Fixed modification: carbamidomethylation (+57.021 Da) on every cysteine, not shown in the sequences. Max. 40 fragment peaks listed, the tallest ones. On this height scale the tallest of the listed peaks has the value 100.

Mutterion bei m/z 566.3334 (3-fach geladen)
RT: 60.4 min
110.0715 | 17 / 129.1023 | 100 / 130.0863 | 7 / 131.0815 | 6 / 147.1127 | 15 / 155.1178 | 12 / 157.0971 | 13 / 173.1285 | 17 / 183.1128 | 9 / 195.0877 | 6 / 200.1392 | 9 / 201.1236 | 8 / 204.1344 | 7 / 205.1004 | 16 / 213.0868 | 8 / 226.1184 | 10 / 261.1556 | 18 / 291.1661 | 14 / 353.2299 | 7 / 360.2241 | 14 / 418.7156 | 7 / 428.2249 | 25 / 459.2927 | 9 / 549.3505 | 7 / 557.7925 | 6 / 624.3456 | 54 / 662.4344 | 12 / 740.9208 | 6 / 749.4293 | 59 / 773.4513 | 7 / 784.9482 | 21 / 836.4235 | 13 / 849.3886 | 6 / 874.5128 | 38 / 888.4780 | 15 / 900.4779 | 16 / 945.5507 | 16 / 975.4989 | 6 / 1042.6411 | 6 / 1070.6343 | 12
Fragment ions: 147.1127 = y1 | 291.1661 = y3 | 428.2249 = y4 | 624.3456 = y6 | 836.4235 = y8 | 418.7156 = y8^2 | 749.4293 = y14^2 | 784.9482 = y15^2 | 200.1392 = b2 | 129.1023 = y1-H2O | 130.0863 = y1-NH3 | 740.9208 = y14-NH3^2 | 183.1128 = b2-NH3 | 353.2299 = internal PVR | 549.3505 = internal PVRPV | 662.4344 = internal PVRPVL | 110.0715 = immonium H
Plausible peptides:
1. KAPVRPVLPDPVHGSK, probability 90%
Modifications: none
Theoretical neutral mass: 1695.9784 Da
Bonds covered: 7 of 15
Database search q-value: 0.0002
Neutral mass: 1695.978 Da
Residues the ladder does not order: P3-L8, P9-D10, P11-V12, G14-S15

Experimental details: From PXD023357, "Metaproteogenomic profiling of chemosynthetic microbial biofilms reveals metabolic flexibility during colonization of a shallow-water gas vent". Proteins extracted in Laemmli buffer with DTT, sonication, 95 °C, then urea; SDS-PAGE in-gel tryptic digest; label-free nanoLC-MS/MS on C18 with Q Exactive HF, data-dependent top-20 HCD; X!Tandem search against metagenomes. Experimental condition: organism: microbial mat metagenome (Epsilon- and Gammaproteobacteria); material: filamentous microbial biofilm; setting: shallow-water marine gas vent, about 3 m depth; extract: total protein, Laemmli buffer and urea, in-gel trypsin digest; method: label-free nanoLC-MS/MS, C18, Q Exactive HF, data-dependent acquisition. The protein sample was treated with trypsin for digestion.